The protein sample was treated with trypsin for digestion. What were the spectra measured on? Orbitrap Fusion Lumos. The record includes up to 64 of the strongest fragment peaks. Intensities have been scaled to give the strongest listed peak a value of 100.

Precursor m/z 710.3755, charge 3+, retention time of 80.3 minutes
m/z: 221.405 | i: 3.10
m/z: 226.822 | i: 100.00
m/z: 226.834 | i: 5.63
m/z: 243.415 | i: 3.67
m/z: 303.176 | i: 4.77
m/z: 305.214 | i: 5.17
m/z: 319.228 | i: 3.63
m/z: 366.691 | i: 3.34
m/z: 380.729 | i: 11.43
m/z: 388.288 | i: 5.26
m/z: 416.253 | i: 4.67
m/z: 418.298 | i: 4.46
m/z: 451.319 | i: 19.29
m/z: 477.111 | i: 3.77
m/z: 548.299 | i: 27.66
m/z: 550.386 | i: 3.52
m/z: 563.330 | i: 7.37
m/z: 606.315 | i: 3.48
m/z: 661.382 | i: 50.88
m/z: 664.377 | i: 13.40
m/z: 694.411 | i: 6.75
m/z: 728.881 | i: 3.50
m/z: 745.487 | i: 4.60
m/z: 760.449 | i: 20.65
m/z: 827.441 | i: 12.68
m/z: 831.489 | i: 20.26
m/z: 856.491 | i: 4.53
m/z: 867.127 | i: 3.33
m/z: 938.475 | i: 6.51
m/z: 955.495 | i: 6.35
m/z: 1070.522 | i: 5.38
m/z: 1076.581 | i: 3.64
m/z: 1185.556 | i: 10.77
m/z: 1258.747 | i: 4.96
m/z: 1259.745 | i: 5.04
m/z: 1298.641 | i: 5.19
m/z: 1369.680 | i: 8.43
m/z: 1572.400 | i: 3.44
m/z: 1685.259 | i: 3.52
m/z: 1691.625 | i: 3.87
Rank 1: (+304.21)-GGEIVALDDQYTFLQR - almost certain, 99%
Mods: a TMTpro tag on the N-terminus
Error: -3.7 ppm
Share of listed intensity explained: 49%
Measured neutral mass: 2128.105 Da
Labelled peaks: 661.382 b4, 548.299 b3, 760.449 b5, 831.489 b6, 664.377 y5, 827.441 y6, 1185.556 y9, 1369.680 y11, 563.330 y4, 938.475 y7-NH3, 955.495 y7, 1070.522 y8, 1298.641 y10, 305.214 cleaved tag, 303.176 y2, 416.253 y3